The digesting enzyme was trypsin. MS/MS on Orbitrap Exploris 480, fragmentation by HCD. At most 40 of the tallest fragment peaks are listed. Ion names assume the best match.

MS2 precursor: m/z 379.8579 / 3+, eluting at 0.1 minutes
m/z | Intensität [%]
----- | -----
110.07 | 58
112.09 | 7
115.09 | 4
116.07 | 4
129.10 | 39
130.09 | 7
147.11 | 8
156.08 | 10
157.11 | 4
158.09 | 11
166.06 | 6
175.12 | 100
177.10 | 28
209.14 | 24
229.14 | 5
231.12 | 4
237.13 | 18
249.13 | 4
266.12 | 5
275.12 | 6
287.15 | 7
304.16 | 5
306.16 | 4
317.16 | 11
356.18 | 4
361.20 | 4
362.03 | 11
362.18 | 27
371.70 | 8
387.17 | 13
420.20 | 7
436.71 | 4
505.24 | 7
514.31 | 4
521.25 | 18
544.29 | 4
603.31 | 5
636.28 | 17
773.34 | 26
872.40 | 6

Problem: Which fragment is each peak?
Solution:
  175.12 y1
  306.16 y2
  420.20 y3
  521.25 y4
  636.28 y5
  773.34 y6
  387.17 y6++
  872.40 y7
  436.71 y7++
  505.24 y8++
  157.11 y1-H2O
  158.09 y1-NH3
  249.13 b2-NH3
  209.14 HV-CO internal
  237.13 HV internal
  110.07 immonium H
  112.09 immonium R-NH3

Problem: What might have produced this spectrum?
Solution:
  KHVHDTNMR: 0.99

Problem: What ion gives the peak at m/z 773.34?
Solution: That peak, m/z 773.34, is y6: the last 6 residues (HDTNMR), charge 1+.

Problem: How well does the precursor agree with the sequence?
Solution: Calculated m/z: 379.8576; error: +0.8 ppm.

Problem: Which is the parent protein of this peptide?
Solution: Synaptic vesicle glycoprotein 2B (SV2B, A0A3Q1MJD3), residues 318 to 326.

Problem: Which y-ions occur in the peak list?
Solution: y1, y2, y3, y4, y5, y6, y7 and y8.